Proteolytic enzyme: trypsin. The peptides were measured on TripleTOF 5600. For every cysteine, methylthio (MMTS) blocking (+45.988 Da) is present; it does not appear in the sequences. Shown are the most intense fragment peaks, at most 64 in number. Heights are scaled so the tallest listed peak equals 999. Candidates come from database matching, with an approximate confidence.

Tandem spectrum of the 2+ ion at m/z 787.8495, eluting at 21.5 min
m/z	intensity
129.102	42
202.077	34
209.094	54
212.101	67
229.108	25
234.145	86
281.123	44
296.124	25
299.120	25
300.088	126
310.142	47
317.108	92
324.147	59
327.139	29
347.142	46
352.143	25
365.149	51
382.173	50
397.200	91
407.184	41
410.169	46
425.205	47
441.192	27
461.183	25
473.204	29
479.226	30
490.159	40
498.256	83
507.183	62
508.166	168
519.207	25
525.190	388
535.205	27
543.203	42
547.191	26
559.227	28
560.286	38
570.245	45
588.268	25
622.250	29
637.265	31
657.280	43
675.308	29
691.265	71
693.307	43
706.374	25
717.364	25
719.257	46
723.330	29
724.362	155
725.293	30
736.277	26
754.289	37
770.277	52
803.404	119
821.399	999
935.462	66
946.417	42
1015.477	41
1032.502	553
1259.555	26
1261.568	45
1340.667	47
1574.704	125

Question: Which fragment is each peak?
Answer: 234.15 is y2 +SK; 498.26 is y4 +TY; 724.36 is y6 +PE; 821.40 is y7 +P; 935.46 is y8 +N; 1032.50 is y9 +P; 1261.57 is y11 +ND; 723.33 is y13++ +PS; 543.20 is b5; 754.29 is b7 +PN; 129.10 is y1-H2O; 803.40 is y7-H2O; 1015.48 is y9-NH3; 209.09 is b2-H2O; 296.12 is b3-H2O; 410.17 is b4-H2O; 525.19 is b5-H2O; 622.25 is b6-H2O; 736.28 is b7-H2O; 1574.70 is precursor; 212.10 is internal PN; 317.11 is internal SND; 425.21 is internal PPET; 588.27 is internal PPETY

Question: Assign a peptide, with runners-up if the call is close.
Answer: {"EPSNDPNPPETYSK": "confident, 99%"}

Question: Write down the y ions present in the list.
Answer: y2, y4, y6, y7, y8, y9, y11 and y13.

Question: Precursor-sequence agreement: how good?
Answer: Error -3.3 ppm vs. calculated m/z 787.8521.

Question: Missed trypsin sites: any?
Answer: There are none.